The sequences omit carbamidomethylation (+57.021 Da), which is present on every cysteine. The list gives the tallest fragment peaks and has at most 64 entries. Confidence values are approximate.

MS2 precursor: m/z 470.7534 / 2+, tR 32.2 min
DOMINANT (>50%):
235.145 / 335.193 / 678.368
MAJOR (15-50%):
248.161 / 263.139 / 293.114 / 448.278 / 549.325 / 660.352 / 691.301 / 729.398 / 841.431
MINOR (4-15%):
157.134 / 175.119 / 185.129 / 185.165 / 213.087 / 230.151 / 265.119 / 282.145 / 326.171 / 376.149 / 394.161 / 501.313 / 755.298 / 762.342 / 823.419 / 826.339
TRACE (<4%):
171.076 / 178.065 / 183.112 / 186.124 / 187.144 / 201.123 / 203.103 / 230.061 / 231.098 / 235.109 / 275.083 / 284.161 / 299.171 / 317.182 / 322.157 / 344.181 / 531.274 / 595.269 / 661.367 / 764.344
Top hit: VYETISTK (confidence 99%)
Formula: C42H69N9O15 | Monoisotopic mass: 939.4913 Da | Share of listed intensity explained: 76% | Bonds covered: 6 of 7 | Source protein: DUF7495 domain-containing protein (THAPS_23556, B5YNI6) | Residues: 657-664 | Neutral mass: 939.492 Da | Residues whose order the peaks leave open: T7-K8
Labelled peaks: a2 = 235.145; y6 = 678.368; y3 = 335.193; y7 = 841.431; y5 = 549.325; y6-18 = 660.352; b2 = 263.139; y2 = 248.161; int YE = 293.114; y4 = 448.278; int ETI-18 = 326.171; int YET = 394.161; int ET-18 = 213.087; int YET-18 = 376.149; y7-18 = 823.419; int YE-28 = 265.119; y2-18 = 230.151; y3-18 = 317.182; int ET = 231.098; int ETI = 344.181; int ET-28 = 203.103; int IS = 201.123; int IS-18 = 183.112

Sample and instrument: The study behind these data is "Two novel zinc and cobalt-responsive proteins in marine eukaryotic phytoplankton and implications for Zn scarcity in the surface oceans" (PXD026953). Sample details: organism: Thalassiosira pseudonana; strain: CCMP1335; material: whole cells; treatment: cobalt added (no zinc); time: log phase; medium: EDTA-buffered trace metal seawater medium. The proteins had been digested by trypsin. Acquired on Q Exactive.